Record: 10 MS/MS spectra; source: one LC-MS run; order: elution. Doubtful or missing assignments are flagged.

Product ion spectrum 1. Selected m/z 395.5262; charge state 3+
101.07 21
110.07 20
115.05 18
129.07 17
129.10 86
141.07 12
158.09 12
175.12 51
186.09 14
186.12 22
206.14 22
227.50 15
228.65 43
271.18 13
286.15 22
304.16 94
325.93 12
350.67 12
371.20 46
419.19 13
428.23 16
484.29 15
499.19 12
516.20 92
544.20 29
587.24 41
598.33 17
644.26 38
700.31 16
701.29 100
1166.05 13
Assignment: GKGGALGGAN(-17.03)DER
Certainty: 75%
Interpreted peaks: [(701.29, "y7+"), (304.16, "y2+"), (516.20, "y4+"), (175.12, "y1+"), (371.20, "b5+"), (587.24, "y5+"), (644.26, "y6+"), (186.12, "b2+"), (286.15, "y2-H2O+"), (101.07, "int. GA-CO"), (115.05, "int. GG"), (129.07, "int. GA"), (598.33, "b8+"), (484.29, "b6+"), (186.09, "int. GGA"), (419.19, "y3+"), (158.09, "y1-NH3+")]

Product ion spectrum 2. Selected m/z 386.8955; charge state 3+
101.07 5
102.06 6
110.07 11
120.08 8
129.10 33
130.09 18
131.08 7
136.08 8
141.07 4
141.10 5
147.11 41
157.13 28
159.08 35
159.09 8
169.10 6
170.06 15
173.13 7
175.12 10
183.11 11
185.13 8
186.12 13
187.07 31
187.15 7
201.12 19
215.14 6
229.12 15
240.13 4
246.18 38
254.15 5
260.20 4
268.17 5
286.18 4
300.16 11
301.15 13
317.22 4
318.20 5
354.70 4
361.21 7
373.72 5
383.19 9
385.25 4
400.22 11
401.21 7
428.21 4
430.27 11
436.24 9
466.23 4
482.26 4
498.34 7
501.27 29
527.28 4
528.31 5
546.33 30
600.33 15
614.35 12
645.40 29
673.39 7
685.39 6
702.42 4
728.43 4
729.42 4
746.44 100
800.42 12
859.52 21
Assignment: IDAITVK(+57.02)DVK
Certainty: 75%
Interpreted peaks: [(746.44, "y6+"), (147.11, "y1+"), (246.18, "y2+"), (159.08, "int. DA-CO"), (129.10, "y1-H2O+"), (187.07, "int. DA"), (546.33, "y4+"), (501.27, "int. TVK(+57.02)D"), (645.40, "y5+"), (157.13, "int. AI-CO"), (859.52, "y7+"), (201.12, "a2+"), (130.09, "y1-NH3+"), (229.12, "b2+"), (301.15, "int. K(+57.02)D"), (400.22, "int. VK(+57.02)D"), (430.27, "y7++"), (300.16, "b3+"), (185.13, "int. AI"), (361.21, "y3+"), (187.15, "int. IT-CO"), (215.14, "int. IT"), (373.72, "y6++"), (268.17, "int. AIT-H2O"), (528.31, "y4-H2O+"), (729.42, "y6-NH3+"), (728.43, "y6-H2O+"), (286.18, "int. AIT")]

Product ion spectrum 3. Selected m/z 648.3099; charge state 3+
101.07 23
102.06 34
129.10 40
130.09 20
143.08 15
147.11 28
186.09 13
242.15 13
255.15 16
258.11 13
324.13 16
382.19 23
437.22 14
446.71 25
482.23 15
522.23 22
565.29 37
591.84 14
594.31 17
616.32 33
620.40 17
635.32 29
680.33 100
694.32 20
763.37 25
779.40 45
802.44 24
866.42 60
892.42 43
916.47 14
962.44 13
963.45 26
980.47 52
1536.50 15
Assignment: TPH(+57.02)EIQEANSVDM(+15.99)SALK
Certainty: 55%
Runners-up: TPHE(+57.02)IQEANSVDM(+15.99)SALK 10%; (+57.02)-TPHEIQEANSVDM(+15.99)SALK 5%
Interpreted peaks (best match): [(680.33, "y6+"), (866.42, "y8+"), (980.47, "y9+"), (779.40, "y7+"), (892.42, "b7+"), (129.10, "y1-H2O+"), (102.06, "imm(E)"), (635.32, "b5+"), (147.11, "y1+"), (963.45, "b8+"), (763.37, "b6+"), (446.71, "b7++"), (802.44, "y8-CH4SO+"), (382.19, "b6++"), (101.07, "imm(Q)"), (522.23, "b4+"), (130.09, "y1-NH3+"), (324.13, "int. H(+57.02)E"), (482.23, "b8++"), (916.47, "y9-CH4SO+"), (437.22, "int. H(+57.02)EI"), (962.44, "y9-H2O+"), (242.15, "int. IQ"), (186.09, "int. AN"), (258.11, "int. QE")]

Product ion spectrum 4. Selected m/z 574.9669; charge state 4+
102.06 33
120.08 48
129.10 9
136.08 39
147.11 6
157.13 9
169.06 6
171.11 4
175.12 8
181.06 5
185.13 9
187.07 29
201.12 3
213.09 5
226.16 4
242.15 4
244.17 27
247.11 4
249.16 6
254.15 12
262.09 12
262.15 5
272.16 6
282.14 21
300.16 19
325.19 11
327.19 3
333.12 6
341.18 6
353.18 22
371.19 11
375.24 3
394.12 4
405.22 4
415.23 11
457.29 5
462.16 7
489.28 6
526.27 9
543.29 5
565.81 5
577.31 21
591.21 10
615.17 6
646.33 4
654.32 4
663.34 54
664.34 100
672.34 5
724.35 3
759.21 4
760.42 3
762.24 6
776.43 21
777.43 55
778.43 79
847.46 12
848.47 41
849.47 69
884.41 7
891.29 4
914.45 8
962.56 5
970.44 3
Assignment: NM(+15.99)AEEFEYDDEPDEQGNPK with an aluminium ion in place of three protons (+23.958 Da); the site is not settled
Certainty: 90%
Protein: Cytochrome c1, heme protein, mitochondrial (CYT1, P07143)
Interpreted peaks: [(120.08, "imm(F)"), (136.08, "imm(Y)"), (102.06, "imm(E)"), (244.17, "y2+"), (262.09, "b2+"), (415.23, "y4+"), (129.10, "y1-H2O+"), (526.27, "y5-NH3+"), (462.16, "b4+"), (884.41, "y8+"), (615.17, "b5+"), (341.18, "y3-NH3+"), (762.24, "b6+"), (147.11, "y1+"), (333.12, "b3+"), (672.34, "y6+"), (543.29, "y5+"), (226.16, "y2-H2O+"), (891.29, "b7+"), (394.12, "int. YDD"), (654.32, "y6-H2O+")]

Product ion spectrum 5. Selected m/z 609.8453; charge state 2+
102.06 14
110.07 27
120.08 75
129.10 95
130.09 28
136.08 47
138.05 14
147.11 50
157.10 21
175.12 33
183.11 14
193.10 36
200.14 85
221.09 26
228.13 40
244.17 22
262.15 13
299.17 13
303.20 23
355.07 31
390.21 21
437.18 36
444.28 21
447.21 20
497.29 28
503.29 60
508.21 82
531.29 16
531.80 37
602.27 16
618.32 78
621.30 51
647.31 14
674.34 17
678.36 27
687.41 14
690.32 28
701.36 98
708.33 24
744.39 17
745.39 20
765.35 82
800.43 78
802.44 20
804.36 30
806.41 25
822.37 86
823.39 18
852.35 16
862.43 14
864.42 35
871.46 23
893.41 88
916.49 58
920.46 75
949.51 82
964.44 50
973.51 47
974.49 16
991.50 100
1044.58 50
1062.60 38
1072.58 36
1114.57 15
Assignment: GVIFDRIN(+0.98)GVK
Certainty: 90%
Calculated monoisotopic mass: 1217.6768 Da
Cleavages seen: 7 of 10
Protein: Prohibitin-1 (PHB1, P40961)
Interpreted peaks: [(129.10, "a2+"), (949.51, "y8+"), (120.08, "imm(F)"), (916.49, "b8+"), (147.11, "y1+"), (1044.58, "y9-H2O+"), (973.51, "b9+"), (1062.60, "y9+"), (531.80, "y9++"), (1072.58, "b10+"), (130.09, "y1-NH3+"), (303.20, "y3+"), (157.10, "b2+"), (802.44, "y7+"), (687.41, "y6+")]

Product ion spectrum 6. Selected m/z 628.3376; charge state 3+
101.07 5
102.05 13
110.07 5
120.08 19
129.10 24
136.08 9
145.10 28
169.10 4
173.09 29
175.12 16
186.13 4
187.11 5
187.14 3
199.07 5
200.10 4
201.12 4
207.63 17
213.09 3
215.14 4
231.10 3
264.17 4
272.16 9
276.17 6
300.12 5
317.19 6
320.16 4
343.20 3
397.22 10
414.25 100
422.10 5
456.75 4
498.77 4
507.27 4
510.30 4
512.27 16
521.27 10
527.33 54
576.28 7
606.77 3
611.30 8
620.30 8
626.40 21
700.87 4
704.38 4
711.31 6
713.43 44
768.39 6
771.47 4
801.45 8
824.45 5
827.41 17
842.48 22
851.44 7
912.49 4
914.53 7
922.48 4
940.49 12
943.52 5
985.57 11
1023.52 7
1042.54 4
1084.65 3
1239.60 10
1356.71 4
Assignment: TAFKPH(+15.99)ELTESVLPAAR
Certainty: 35%
Runners-up: TAFKP(+15.99)HELTESVLPAAR 20%
Interpreted peaks (best match): [(414.25, "y4+"), (527.33, "y5+"), (713.43, "y7+"), (173.09, "b2+"), (145.10, "a2+"), (842.48, "y8+"), (626.40, "y6+"), (120.08, "imm(F)"), (207.63, "y4++"), (827.41, "b7+"), (512.27, "b9-H2O++"), (175.12, "y1+"), (102.05, "imm(E)"), (940.49, "b8+"), (521.27, "b9++"), (1239.60, "b11-H2O+"), (397.22, "y4-NH3+"), (620.30, "b11-H2O++"), (1023.52, "b9-H2O+"), (317.19, "y3+"), (276.17, "int. FK"), (187.11, "int. SV"), (943.52, "y9+"), (110.07, "imm(H)"), (912.49, "a8+"), (320.16, "b3+"), (510.30, "y5-NH3+"), (215.14, "int. LT"), (264.17, "y5++"), (922.48, "b8-H2O+"), (169.10, "int. PA"), (213.09, "int. TE-H2O"), (187.14, "int. LT-CO"), (231.10, "int. TE")]

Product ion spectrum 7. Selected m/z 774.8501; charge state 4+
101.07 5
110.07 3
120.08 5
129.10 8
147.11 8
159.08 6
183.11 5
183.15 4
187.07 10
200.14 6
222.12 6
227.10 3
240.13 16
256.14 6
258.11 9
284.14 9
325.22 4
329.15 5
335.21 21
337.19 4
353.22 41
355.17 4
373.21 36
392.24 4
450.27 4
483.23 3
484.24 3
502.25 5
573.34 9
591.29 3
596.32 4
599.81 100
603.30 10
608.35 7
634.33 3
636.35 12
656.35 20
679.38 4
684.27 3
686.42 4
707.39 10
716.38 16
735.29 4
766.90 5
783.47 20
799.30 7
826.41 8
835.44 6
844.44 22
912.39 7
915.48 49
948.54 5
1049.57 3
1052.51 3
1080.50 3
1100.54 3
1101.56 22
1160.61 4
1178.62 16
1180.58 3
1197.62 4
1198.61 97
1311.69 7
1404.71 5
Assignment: DAAAC(+57.02)ASNLTQSGIHLNAM(+15.99)ELLDENM(+31.99)MK
Certainty: 20%
Runners-up: DAAAC(+57.02)ASNLTQSGIHLNAM(+15.99)ELLDENMM(+31.99)K 20%
Interpreted peaks (best match): [(187.07, "b2+"), (258.11, "b3+"), (147.11, "y1+"), (129.10, "y1-H2O+"), (799.30, "y6+"), (912.39, "y7+"), (159.08, "a2+"), (101.07, "imm(Q)"), (329.15, "b4+"), (684.27, "y5+"), (110.07, "imm(H)")]

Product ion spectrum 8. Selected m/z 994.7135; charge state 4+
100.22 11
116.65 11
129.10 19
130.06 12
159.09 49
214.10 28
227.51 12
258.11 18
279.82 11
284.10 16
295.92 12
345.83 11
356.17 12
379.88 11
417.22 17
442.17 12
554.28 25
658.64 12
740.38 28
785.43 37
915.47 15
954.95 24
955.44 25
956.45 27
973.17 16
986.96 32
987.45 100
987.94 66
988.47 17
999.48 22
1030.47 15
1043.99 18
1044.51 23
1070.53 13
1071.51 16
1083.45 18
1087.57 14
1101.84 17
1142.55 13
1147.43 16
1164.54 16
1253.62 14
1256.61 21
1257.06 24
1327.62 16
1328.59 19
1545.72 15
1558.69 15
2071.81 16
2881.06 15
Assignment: WNGEALTIDEETGEDKVIP(+15.99)GLMAC(+57.02)GEAAC(+57.02)VSVHGANR isolated at M+3
Certainty: 50%
Runners-up: WNGEALTIDEETGEDKVIPGLM(+15.99)AC(+57.02)GEAAC(+57.02)VSVHGANR isolated at M+3 40%
Protein: Succinate dehydrogenase [ubiquinone] flavoprotein subunit, mitochondrial (SDH1, Q00711)
Interpreted peaks (best match): [(159.09, "imm(W)"), (986.96, "y19++"), (740.38, "y7+"), (554.28, "y5+"), (999.48, "y9+"), (258.11, "int. GEA"), (417.22, "y4+"), (1327.62, "y13+"), (284.10, "b2-NH3+"), (1558.69, "y15+"), (1070.53, "y10+"), (1142.55, "b21++")]

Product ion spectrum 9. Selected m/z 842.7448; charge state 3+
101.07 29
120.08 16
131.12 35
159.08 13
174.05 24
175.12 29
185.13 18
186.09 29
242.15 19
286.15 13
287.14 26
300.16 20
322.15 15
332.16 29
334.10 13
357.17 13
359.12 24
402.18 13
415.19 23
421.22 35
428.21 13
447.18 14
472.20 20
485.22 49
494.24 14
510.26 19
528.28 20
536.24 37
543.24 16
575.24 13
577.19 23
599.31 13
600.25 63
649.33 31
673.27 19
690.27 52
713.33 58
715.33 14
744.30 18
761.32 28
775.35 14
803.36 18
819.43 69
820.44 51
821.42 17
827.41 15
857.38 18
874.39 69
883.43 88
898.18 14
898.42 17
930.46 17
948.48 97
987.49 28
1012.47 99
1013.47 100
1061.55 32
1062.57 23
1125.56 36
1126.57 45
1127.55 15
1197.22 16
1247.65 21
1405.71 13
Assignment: LW(+31.99)DQDIAIAGTGQIEGLLDYM(+15.99)R
Certainty: 85%
Calculated monoisotopic mass: 2525.2108 Da
Cleavages seen: 15 of 21
Protein: Cytochrome b-c1 complex subunit 1, mitochondrial (COR1, P07256)
Interpreted peaks: [(1013.47, "y8+ iso1"), (1012.47, "y8+"), (948.48, "y8-CH4SO+"), (883.43, "y7+"), (874.39, "b7+"), (819.43, "y7-CH4SO+"), (600.25, "y4+"), (713.33, "y5+"), (690.27, "b5+"), (485.22, "y3+"), (1126.57, "y9+ iso1"), (536.24, "y4-CH4SO+"), (1125.56, "y9+"), (421.22, "y3-CH4SO+"), (649.33, "y5-CH4SO+"), (101.07, "imm(Q)"), (175.12, "y1+"), (332.16, "b2+"), (987.49, "b8+"), (287.14, "int. TGQ"), (359.12, "int. DQD"), (577.19, "int. W(+31.99)DQD"), (300.16, "int. DIA"), (472.20, "int. DQDI"), (242.15, "int. IAG"), (803.36, "b6+"), (857.38, "b7-NH3+"), (322.15, "y2+"), (447.18, "b3+"), (357.17, "y5++"), (575.24, "b4+"), (428.21, "int. QDIA")]

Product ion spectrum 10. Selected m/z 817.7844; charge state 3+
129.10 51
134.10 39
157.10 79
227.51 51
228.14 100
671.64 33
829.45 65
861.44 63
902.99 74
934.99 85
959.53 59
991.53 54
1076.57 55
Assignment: GVAAGLLFSVGLFAVVRM(+15.99)AGGQDAK isolated at M+1
Certainty: 90%
Calculated monoisotopic mass: 2449.3152 Da
Cleavages seen: 6 of 24
Protein: Cytochrome c oxidase subunit 5A, mitochondrial (COX5A, P00424)
Interpreted peaks: [(228.14, "b3+"), (934.99, "y18++"), (157.10, "b2+"), (902.99, "y18-CH4SO++"), (829.45, "y17-CH4SO++"), (861.44, "y17++"), (959.53, "y19-CH4SO++"), (1076.57, "y21++"), (991.53, "y19++"), (129.10, "a2+")]

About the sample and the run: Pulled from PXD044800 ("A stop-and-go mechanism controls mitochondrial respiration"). In terms of species, the sample is from Saccharomyces cerevisiae. Mitochondria solubilised in digitonin for blue-native PAGE slices, or in Laemmli buffer for SDS-PAGE sections; in-gel tryptic digestion; nano-LC C18 reversed phase; Orbitrap Exploris 480, positive mode, data-dependent HCD MS/MS, label-free. The sample: material: mitochondria. Digestion enzyme: trypsin. Instrument for these spectra: Orbitrap Exploris 480.